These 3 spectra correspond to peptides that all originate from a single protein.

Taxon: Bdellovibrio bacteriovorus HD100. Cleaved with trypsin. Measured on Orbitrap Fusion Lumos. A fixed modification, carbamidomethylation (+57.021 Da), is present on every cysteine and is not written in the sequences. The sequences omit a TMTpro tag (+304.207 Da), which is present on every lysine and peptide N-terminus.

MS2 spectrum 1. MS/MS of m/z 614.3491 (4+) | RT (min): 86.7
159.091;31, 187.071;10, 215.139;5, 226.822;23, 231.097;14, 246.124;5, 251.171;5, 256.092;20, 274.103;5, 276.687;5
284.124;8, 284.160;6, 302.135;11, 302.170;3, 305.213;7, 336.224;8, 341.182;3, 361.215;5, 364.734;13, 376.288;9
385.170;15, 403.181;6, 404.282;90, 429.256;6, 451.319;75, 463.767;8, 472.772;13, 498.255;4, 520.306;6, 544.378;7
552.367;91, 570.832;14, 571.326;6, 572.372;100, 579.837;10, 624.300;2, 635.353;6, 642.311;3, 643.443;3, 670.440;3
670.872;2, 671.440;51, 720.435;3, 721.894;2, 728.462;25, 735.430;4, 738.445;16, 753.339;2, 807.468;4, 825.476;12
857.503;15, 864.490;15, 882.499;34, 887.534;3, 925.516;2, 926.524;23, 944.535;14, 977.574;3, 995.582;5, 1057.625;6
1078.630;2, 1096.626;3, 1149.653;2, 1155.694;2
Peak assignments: 451.319 (y1), 552.367 (y2), 276.687 (y2++), 738.445 (y3), 825.476 (y4), 882.499 (y5), 995.582 (y6), 1096.626 (y7), 404.282 (b1), 572.372 (b3), 671.440 (b4), 728.462 (b5), 857.503 (b6), 944.535 (b7), 1057.625 (b8), 720.435 (y3-H2O), 361.215 (y3-NH3++), 807.468 (y4-H2O), 864.490 (y5-H2O), 977.574 (y6-H2O), 1149.653 (y8-H2O), 926.524 (b7-H2O), 376.288 (a1), 544.378 (a3), 643.443 (a4), 187.071 (internal-GE), 215.139 (internal-IT), 231.097 (internal-TE), 256.092 (internal-GES-H2O), 274.103 (internal-GES), 284.124 (internal-TEA-H2O), 284.160 (internal-SIT-H2O), 302.135 (internal-TEA), 302.170 (internal-SIT), 403.181 (internal-TEAT), 159.091 (immonium W), 305.213 (cleaved tag)
Top candidate: VPAVGESITEATIGSWTK 0.99

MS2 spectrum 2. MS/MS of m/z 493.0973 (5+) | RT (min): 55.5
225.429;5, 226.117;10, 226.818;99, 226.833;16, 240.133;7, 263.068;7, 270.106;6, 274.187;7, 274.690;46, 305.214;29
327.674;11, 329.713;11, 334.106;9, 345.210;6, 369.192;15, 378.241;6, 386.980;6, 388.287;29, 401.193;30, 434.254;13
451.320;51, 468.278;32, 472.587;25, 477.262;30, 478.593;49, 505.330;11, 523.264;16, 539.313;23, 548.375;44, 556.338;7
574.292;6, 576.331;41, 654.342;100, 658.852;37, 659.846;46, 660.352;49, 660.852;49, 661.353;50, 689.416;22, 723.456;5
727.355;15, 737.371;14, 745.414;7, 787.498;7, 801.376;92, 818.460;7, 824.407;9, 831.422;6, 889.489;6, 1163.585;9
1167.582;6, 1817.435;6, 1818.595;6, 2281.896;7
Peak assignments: 451.320 (y1), 548.375 (y2), 274.690 (y2++), 787.498 (y5), 477.262 (b2), 576.331 (b3), 689.416 (b4), 818.460 (b5), 889.489 (b6), 226.117 (internal-PGA), 240.133 (internal-PAA), 305.214 (cleaved tag)
Top candidate: GDVLEAQPGAKPAAPK 0.99

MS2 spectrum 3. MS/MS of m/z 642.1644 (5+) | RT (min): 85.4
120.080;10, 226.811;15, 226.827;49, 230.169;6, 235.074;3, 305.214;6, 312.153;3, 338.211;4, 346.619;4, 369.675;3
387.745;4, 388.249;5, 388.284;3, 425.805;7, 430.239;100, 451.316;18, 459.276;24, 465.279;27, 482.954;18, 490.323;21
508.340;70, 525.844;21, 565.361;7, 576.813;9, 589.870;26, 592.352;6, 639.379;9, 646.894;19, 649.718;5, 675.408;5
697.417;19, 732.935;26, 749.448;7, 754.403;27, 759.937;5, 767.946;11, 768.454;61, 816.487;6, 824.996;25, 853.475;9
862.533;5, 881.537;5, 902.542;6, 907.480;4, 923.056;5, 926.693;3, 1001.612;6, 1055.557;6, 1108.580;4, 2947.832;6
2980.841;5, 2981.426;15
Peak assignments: 451.316 (y1), 508.340 (y2), 639.379 (y3), 754.403 (y4), 853.475 (y5), 907.480 (y14++), 425.805 (b2++), 490.323 (b3++), 525.844 (b4++), 589.870 (b5++), 646.894 (b6++), 697.417 (b7++), 732.935 (b8++), 768.454 (b9++), 824.996 (b10++), 881.537 (b11++), 759.937 (b9-NH3++), 816.487 (b10-NH3++), 923.056 (b12-H2O++), 120.080 (immonium F), 305.214 (cleaved tag)
Top candidate: LKEAQNTAALLTTFNEVDMGK 0.99

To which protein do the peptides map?
Dihydrolipoyllysine-residue succinyltransferase component of 2-oxoglutarate dehydrogenase complex (sucB, Q6MJP1).

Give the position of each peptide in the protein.
VPAVGESITEATIGSWTK (7-24), GDVLEAQPGAKPAAPK (152-167), LKEAQNTAALLTTFNEVDMGK (206-226).

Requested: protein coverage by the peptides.
13% coverage, from 55 of 419 residues.